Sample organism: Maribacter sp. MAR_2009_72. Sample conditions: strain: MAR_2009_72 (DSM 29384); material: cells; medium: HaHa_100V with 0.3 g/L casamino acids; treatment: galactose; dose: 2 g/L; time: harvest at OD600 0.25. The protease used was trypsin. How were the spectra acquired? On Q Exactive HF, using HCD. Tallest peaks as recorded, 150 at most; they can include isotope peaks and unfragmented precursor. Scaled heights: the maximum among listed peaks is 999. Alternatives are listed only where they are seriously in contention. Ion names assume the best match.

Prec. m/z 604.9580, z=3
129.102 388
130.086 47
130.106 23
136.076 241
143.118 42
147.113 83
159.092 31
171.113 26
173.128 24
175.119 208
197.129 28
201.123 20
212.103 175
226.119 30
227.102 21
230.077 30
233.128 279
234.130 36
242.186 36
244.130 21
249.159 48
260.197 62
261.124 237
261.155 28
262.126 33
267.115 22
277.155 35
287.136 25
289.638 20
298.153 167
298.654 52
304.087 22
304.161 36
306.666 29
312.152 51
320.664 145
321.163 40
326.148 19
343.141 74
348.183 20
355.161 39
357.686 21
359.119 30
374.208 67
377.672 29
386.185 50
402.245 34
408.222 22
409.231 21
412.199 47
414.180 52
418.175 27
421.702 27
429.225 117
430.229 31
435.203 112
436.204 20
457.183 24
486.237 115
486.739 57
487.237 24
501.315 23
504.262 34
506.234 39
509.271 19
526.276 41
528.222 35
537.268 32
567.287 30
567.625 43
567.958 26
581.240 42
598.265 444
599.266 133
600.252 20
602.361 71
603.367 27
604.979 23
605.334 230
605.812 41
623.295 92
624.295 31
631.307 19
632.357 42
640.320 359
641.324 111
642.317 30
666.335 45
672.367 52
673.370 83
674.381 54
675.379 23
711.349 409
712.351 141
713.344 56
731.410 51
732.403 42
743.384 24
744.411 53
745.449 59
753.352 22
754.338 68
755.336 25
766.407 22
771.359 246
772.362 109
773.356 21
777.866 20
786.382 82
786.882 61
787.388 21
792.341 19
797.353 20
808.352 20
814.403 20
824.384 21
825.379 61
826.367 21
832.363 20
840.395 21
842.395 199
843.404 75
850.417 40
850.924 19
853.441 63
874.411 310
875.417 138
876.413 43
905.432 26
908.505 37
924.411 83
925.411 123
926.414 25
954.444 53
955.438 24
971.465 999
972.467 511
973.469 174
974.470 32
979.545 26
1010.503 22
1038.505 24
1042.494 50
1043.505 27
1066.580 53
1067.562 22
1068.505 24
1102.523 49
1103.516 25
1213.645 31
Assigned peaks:
| m/z | ion |
|---|---|
| 175.119 | y1 |
| 304.161 | y2 |
| 435.203 | y3 |
| 598.265 | y4 |
| 711.349 | y5 |
| 874.411 | y6 |
| 971.465 | y7 |
| 486.237 | y7 2+ |
| 1042.494 | y8 |
| 429.225 | b3 |
| 526.276 | b4 |
| 640.320 | b5 |
| 320.664 | b5 2+ |
| 771.359 | b6 |
| 386.185 | b6 2+ |
| 842.395 | b7 |
| 421.702 | b7 2+ |
| 1102.523 | b9 |
| 287.136 | y2-NH3 |
| 418.175 | y3-NH3 |
| 581.240 | y4-NH3 |
| 954.444 | y7-NH3 |
| 298.153 | b2-NH3 |
| 412.199 | b3-NH3 |
| 623.295 | b5-NH3 |
| 312.152 | b5-NH3 2+ |
| 753.352 | b6-H2O |
| 754.338 | b6-NH3 |
| 377.672 | b6-NH3 2+ |
| 824.384 | b7-H2O |
| 814.403 | a7 |
| 212.103 | int. NP |
| 233.128 | int. PY-CO |
| 249.159 | int. YI-CO |
| 261.124 | int. PY |
| 277.155 | int. YI |
| 326.148 | int. NPN |
| 343.141 | int. PNM |
| 374.208 | int. PYI |
| 414.180 | int. PNMA |
| 457.183 | int. NPNM |
| 537.268 | int. PYIY |
| 797.353 | int. PYIYME |
| 136.076 | Imm-Y |
| 159.092 | Imm-W |
| 234.130 | int. PY-CO isotope |
| 262.126 | int. PY isotope |
| 321.163 | b5 2+ isotope |
| 430.229 | b3 isotope |
| 436.204 | y3 isotope |
| 486.739 | y7 2+ isotope |
| 487.237 | y7 2+ 2nd isotope |
| 599.266 | y4 isotope |
| 624.295 | b5-NH3 isotope |
| 641.324 | b5 isotope |
| 712.351 | y5 isotope |
| 755.336 | b6-NH3 isotope |
| 772.362 | b6 isotope |
| 843.404 | b7 isotope |
| 875.417 | y6 isotope |
| 876.413 | y6 2nd isotope |
| 972.467 | y7 isotope |
| 973.469 | y7 2nd isotope |
| 974.470 | y7 3rd isotope |
| 1043.505 | y8 isotope |
| 1103.516 | b9 isotope |
Top candidate: KWNPNMAPYIYMER
Certainty: near certain
PTMs: none; Elemental formula: C83H121N21O21S2; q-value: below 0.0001; Order taken from the database: K1-N3